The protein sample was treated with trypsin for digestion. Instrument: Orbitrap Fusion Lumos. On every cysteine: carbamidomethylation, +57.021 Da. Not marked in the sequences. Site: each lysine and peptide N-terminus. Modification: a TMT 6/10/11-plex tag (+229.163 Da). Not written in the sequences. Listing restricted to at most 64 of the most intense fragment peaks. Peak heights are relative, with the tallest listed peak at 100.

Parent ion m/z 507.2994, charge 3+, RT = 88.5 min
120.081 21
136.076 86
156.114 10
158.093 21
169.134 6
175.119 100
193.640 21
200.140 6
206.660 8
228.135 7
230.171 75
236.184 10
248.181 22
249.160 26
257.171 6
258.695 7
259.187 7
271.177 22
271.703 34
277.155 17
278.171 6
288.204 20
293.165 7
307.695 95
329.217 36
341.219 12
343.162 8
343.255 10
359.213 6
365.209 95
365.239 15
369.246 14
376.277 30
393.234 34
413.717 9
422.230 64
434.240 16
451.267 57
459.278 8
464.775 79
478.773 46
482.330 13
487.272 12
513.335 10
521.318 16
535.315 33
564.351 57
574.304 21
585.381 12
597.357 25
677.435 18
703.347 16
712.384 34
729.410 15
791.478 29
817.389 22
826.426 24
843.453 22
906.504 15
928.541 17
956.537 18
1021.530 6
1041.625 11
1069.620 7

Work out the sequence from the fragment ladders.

With m/z 507.2994 and charge 3+, the precursor has a neutral mass of 1518.876 Da.

The y series is read from the C-terminus and starts from water plus a proton (19.018):
y1 175.119: +156.101 = R
y2 288.204: +113.085 = L/I
y3 451.267: +163.063 = Y
y4 564.351: +113.084 = L/I
y5 677.435: +113.084 = L/I
y6 791.478: +114.043 = N
y7 906.504: +115.026 = D
y8 1021.530: +115.026 = D
Mass difference, last y ion to MH+: 498.35 = a gap that fits L/I + R, after taking off the terminal +229.16 (order open)

b series, N-terminal residue first, counted from a proton (1.007):
b(n) 729.410: +728.403 = a gap, left open
b(n) 843.453: +114.043 = N
b(n) 956.537: +113.084 = L/I
b(n) 1069.620: +113.083 = L/I
The last b ion falls 432.25 short of MH+ minus water, which corresponds to a gap, left open

Putting the steps together: {498.35}DDNLLYLR. This is not a full sequence. Leu and Ile weigh the same, so both are written L.

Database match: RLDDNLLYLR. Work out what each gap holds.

Gap 498.35 -> (tmt)-RL (498.348)
Whole peptide: calculated 1518.872 Da, measured 1518.876.

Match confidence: near certain, 99%
Peak assignments:
175.119: y1 +R
288.204: y2 +L
451.267: y3 +Y
564.351: y4 +L
677.435: y5 +L
791.478: y6 +N
906.504: y7 +D
1021.530: y8 +D
193.640: b1 2+ +R
307.695: b3 2+ +LD
729.410: b4 +D
365.209: b4 2+
843.453: b5 +N
422.230: b5 2+
956.537: b6 +L
478.773: b6 2+
1069.620: b7 +L
535.315: b7 2+
158.093: y1-NH3
271.177: y2-NH3
434.240: y3-NH3
482.330: b2-NH3
597.357: b3-NH3
712.384: b4-NH3
826.426: b5-NH3
413.717: b5-NH3 2+
928.541: a6
1041.625: a7
200.140: int NL-CO
228.135: int NL
249.160: int LY-CO
277.155: int LY
341.219: int NLL
343.162: int DNL
136.076: imm Y
230.171: cleaved tag